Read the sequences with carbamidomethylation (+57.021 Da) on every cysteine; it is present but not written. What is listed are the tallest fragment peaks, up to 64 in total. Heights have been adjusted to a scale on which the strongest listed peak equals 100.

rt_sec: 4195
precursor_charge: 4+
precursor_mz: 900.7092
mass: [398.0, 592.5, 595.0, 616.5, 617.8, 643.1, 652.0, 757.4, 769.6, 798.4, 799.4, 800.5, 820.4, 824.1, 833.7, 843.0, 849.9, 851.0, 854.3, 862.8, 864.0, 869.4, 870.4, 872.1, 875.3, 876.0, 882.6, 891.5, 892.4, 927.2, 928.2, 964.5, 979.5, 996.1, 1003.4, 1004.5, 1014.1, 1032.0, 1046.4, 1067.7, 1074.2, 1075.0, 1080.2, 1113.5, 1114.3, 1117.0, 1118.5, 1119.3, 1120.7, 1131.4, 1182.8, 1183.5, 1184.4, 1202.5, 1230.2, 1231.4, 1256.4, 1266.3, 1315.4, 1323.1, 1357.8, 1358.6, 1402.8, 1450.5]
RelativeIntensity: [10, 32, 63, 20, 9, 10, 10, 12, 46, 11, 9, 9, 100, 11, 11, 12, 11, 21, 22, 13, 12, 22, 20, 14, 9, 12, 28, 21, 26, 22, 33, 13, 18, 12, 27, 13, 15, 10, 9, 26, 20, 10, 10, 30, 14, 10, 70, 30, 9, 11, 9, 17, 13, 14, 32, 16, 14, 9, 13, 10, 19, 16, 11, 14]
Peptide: VSAVNAAGEGPPGETEPVTVAEPQEPPTVELDVSVK, 0.60
Fragment annotation: [(769.6, "y14++"), (592.5, "y11++"), (882.6, "b19++"), (1067.7, "y20++"), (869.4, "y16++"), (1183.5, "y11"), (1184.4, "y11 isotope"), (1032.0, "b22++"), (1182.8, "y22++")]

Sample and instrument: The peptides result from digestion with trypsin. Peptide fragmentation: CID. Fragment masses are of low resolution, good to about 0.5 m/z.